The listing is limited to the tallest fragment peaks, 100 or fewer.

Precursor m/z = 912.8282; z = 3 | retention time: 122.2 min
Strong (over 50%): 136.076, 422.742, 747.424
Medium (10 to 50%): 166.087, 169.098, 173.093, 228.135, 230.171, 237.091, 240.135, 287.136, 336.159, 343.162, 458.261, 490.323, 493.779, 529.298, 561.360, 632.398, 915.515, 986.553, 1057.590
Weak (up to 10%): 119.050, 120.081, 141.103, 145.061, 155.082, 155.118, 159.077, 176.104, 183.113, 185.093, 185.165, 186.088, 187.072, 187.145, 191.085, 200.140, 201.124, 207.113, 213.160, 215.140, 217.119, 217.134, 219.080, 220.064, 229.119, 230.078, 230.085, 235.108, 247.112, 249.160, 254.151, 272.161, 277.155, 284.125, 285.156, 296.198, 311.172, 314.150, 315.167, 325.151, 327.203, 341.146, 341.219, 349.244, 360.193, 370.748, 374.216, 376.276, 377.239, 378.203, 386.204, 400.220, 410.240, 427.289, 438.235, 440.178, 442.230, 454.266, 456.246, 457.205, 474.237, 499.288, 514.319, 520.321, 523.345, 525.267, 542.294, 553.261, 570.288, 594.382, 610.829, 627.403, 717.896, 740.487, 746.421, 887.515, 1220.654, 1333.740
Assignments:
y2 +M(+15.99)A: 237.09
y3 +V: 336.16
b1 +(+229.16)-F: 377.24
b2 +L: 490.32
b3 +A: 561.36
b4 +A: 632.40
b5 +D: 747.42
b7 +PA: 915.52
b8 +A: 986.55
b9 +A: 1057.59
b10 +Y: 1220.65
b11 +I: 1333.74
y2-CH4SO: 173.09
y2-H2O: 219.08
y3-CH4SO: 272.16
y6-CH4SO: 499.29
a1: 349.24
a7: 887.52
internal GGL: 228.14
internal DGG: 230.08
internal PAA: 240.14
internal ADP: 284.13
internal GQV: 285.16
internal TGQ: 287.14
internal PAAA: 311.17
internal VIN: 327.20
internal QVI: 341.22
internal NID: 343.16
internal LVM(+15.99): 360.19
internal YIT: 378.20
internal TGQV: 386.20
internal ITGQ: 400.22
internal INID: 456.25
internal PAAAY: 474.24
imm F: 120.08
imm Y: 136.08
cleaved tag: 230.17
Sequence: (+229.16)-FLAADPAAAYITGQVINIDGGLVM(+15.99)A
Estimated probability: 99%
Mods: a TMT 6/10/11-plex tag on the N-terminus and oxidation on M24; Bonds covered: 12 of 24; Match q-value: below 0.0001; Protein match: 3-oxoacyl-[acyl-carrier-protein] reductase (Synpcc7942_0684, Q31QF3); Protein positions: 225-249; Taxon: Synechococcus elongatus; Precursor neutral mass: 2735.463 Da

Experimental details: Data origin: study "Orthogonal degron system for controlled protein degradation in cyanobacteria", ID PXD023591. Species sampled: Synechococcus elongatus PCC 7942 = FACHB-805. Sample conditions: strain: PCC 7942; method: TMT labelling, nanoLC-MS/MS Q Exactive HF-X, HCD DDA; mixed conditions: uninduced, 2 h induced, 4 h induced degron system (3 replicates each). Proteins were subjected to digestion with trypsin.